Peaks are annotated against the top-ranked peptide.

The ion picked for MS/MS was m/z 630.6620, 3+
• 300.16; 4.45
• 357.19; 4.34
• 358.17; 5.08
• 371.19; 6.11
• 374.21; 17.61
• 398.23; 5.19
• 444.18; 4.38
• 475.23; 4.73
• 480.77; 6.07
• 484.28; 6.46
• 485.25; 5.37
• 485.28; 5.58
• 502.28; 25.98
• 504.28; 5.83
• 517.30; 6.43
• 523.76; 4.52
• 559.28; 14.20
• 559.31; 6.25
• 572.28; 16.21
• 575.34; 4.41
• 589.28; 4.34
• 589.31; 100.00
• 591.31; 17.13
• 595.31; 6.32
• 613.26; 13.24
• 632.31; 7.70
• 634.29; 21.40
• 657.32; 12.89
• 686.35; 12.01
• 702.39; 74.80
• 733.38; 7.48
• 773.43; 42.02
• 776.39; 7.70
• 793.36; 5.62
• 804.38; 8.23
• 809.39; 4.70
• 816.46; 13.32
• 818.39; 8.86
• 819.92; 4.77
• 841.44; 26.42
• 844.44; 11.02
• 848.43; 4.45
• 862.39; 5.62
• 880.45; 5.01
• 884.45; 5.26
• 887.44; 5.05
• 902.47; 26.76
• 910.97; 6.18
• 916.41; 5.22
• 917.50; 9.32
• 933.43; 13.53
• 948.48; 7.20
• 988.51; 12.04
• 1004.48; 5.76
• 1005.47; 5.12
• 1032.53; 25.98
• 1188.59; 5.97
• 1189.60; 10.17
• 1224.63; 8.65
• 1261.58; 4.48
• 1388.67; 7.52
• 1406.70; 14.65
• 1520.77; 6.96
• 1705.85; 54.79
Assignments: 589.31 [y(5)], 702.39 [y(6)], 1705.85 [y(15)], 773.43 [y(7)], 902.47 [y(8)], 841.44 [b(8)], 502.28 [y(4)], 374.21 [y(3)], 572.28 [y(5)-NH3], 1406.70 [y(12)], 559.28 [b(10)^2+], 988.51 [b(9)], 686.35 [b(13)-NH3^2+], 484.28 [b(5)], 371.19 [b(4)], 1188.59 [b(11)], 485.25 [y(4)-NH3], 884.45 [y(8)-H2O], 358.17 [int(KND)], 809.39 [y(14)-NH3^2+], 1261.58 [y(11)-NH3], 300.16 [int(IAD)]
Likeliest peptide: AIADIKNDFEALSQAQR - very high, 99%
PTMs: none | Molecular formula: C81H132N24O28 | Calculated monoisotopic mass: 1888.9643 Da | Intensity explained: 59% | Cleavages seen: 10 of 16 | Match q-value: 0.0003 | Neutral mass: 1888.964 Da

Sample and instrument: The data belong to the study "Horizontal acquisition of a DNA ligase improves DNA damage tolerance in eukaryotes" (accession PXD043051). The sample analysed here came from Adineta vaga. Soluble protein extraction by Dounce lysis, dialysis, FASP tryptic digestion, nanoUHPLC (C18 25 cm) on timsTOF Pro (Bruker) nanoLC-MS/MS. Sample conditions: material: whole animal soluble protein extract. The peptides result from digestion with trypsin. Instrument | timsTOF Pro.